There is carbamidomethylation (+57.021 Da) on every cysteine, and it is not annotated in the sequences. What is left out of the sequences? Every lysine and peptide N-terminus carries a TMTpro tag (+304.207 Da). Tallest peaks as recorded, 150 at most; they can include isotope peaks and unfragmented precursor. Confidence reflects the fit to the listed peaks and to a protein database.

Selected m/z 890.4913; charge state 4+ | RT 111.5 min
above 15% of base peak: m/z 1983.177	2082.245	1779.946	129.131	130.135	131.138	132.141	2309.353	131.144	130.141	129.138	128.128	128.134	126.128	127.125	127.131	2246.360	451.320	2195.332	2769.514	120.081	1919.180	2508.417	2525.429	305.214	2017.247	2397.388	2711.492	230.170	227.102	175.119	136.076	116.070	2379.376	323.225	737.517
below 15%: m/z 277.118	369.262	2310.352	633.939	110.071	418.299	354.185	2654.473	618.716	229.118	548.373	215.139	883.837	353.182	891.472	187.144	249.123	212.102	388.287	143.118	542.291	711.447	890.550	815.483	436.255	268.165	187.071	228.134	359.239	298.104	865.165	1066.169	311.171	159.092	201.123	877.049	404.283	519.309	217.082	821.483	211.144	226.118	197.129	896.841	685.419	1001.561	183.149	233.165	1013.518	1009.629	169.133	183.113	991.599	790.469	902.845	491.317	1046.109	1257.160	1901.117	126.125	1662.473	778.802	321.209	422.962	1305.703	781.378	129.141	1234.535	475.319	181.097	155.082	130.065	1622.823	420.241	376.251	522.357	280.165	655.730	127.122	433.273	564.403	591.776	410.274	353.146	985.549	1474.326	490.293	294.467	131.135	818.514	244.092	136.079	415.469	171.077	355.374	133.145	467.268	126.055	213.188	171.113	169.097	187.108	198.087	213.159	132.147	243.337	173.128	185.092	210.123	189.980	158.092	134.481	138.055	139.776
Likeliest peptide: KPKPM[Oxidation]LETEVLDSEEGGLATIFEP, probability 90%
Modifications: oxidation on M5
Molecular formula: C141[13C]21H263N29[15N]6O50S
Calculated monoisotopic mass: 3557.9360 Da
Error: +0.0 ppm
Intensity explained: 62%
Backbone bonds with an ion: 10 of 23
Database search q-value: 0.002
Protein: Exportin-5 (Xpo5, Q924C1)
Residues: 1181-1204
Precursor neutral mass: 3557.936 Da
Order not fixed by the main ion series: P2-K3, P4-E7, D12-S13, E14-G17, L18-E23
Labelled peaks: 116.07 -> y1+ +P, 737.52 -> b1+ +K, 369.26 -> b1++, 633.94 -> b3++ +PK, 422.96 -> b3+++, 877.05 -> b7++, 618.72 -> b8+++ +T, 1983.18 -> b9+ +E, 2082.25 -> b10+ +V, 2195.33 -> b11+ +L, 2397.39 -> b13+ +DS, 2769.51 -> b17+, 227.10 -> y2-H2O+, 1919.18 -> b9-CH4SO+, 2246.36 -> b12-CH4SO+, 2379.38 -> b13-H2O+, 2508.42 -> b14-H2O+, 228.13 -> GGL internal, 244.09 -> EGG internal, 120.08 -> F immonium, 305.21 -> intact tag, 126.13 -> tag reporter, 126.13 -> tag reporter, 127.12 -> tag reporter, 127.13 -> tag reporter, 127.13 -> tag reporter, 128.13 -> tag reporter, 128.13 -> tag reporter, 129.13 -> tag reporter, 129.14 -> tag reporter, 129.14 -> tag reporter, 130.14 -> tag reporter, 130.14 -> tag reporter, 131.14 -> tag reporter, 131.14 -> tag reporter, 131.14 -> tag reporter, 132.14 -> tag reporter, 132.15 -> tag reporter, 133.15 -> tag reporter

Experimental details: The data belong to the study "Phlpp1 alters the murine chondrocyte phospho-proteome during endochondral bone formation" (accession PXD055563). Sample origin: Mus musculus. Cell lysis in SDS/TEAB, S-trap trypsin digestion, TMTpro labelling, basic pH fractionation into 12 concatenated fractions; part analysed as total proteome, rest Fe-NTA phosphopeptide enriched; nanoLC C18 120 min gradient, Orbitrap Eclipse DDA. Conditions of this sample: material: chondrocytes; extract: total protein (unenriched); fraction: 07. Proteolytic enzyme: trypsin.